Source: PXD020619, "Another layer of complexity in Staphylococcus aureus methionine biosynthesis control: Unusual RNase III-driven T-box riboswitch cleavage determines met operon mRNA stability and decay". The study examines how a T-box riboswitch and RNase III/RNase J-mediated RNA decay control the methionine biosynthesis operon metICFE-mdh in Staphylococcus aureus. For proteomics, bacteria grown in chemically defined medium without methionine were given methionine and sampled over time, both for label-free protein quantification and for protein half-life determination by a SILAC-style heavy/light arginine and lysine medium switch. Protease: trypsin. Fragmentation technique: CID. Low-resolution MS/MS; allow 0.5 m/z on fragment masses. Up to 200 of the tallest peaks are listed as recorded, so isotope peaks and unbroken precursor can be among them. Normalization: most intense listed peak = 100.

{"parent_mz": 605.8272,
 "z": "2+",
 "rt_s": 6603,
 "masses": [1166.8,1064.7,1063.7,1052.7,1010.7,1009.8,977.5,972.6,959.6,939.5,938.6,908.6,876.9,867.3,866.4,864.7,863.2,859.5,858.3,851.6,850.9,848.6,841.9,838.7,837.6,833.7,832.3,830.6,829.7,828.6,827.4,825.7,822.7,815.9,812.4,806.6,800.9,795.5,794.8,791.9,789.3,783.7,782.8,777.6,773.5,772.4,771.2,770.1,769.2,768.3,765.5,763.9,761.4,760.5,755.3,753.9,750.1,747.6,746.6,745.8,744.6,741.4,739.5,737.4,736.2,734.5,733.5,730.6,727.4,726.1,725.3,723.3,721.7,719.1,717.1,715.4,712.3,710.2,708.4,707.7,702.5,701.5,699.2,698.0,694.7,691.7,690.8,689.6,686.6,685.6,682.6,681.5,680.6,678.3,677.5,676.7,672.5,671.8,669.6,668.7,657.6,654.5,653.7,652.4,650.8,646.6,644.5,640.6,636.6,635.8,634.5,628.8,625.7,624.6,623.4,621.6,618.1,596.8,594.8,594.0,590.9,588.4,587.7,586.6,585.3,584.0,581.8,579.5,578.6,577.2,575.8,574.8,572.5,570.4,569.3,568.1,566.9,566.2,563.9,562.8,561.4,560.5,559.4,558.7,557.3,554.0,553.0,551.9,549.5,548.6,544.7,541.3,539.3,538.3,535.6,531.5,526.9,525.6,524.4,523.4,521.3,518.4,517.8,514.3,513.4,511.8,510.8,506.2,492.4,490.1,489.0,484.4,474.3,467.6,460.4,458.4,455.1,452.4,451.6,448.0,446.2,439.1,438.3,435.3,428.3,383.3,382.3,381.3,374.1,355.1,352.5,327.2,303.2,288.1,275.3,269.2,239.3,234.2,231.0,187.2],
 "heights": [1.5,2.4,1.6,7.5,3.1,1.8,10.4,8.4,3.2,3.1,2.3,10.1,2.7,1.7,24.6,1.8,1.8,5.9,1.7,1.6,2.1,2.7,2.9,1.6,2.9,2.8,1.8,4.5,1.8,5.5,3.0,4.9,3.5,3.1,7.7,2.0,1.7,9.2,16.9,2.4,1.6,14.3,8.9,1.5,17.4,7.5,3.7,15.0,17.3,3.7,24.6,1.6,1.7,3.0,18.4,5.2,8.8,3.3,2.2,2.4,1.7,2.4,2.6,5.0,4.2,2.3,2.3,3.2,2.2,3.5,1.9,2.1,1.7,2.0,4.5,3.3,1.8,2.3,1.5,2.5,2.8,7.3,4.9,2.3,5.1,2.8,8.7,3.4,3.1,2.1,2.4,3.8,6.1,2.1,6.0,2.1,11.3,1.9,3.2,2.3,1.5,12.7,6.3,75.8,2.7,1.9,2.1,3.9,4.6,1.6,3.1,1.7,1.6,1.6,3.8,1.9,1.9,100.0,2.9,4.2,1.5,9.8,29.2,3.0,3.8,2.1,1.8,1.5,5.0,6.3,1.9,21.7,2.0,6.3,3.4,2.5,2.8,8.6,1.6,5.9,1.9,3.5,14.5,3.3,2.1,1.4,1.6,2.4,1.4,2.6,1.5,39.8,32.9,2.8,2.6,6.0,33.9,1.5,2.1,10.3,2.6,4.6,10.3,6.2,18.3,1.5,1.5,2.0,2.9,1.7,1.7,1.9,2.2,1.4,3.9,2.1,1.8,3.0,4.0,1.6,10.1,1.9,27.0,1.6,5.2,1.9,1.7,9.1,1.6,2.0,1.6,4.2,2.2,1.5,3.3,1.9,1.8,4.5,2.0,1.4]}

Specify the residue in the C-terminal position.
Lysine, K.

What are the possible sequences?
GTWTILTGFSK 0.99

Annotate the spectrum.
234.2 = y2; 381.3 = y3; 438.3 = y4; 539.3 = y5; 652.4 = y6; 765.5 = y7; 866.4 = y8; 1052.7 = y9; 526.9 = y9^2; 446.2 = b4; 559.4 = b5; 672.5 = b6; 773.5 = b7; 830.6 = b8; 977.5 = b9; 521.3 = y5-H2O; 848.6 = y8-H2O; 327.2 = b3-H2O; 428.3 = b4-H2O; 541.3 = b5-H2O; 654.5 = b6-H2O; 812.4 = b8-H2O; 959.6 = b9-H2O; 596.8 = prec-H2O^2; 382.3 = y3 13C; 439.1 = y4 13C; 560.5 = b5 13C; 867.3 = y8 13C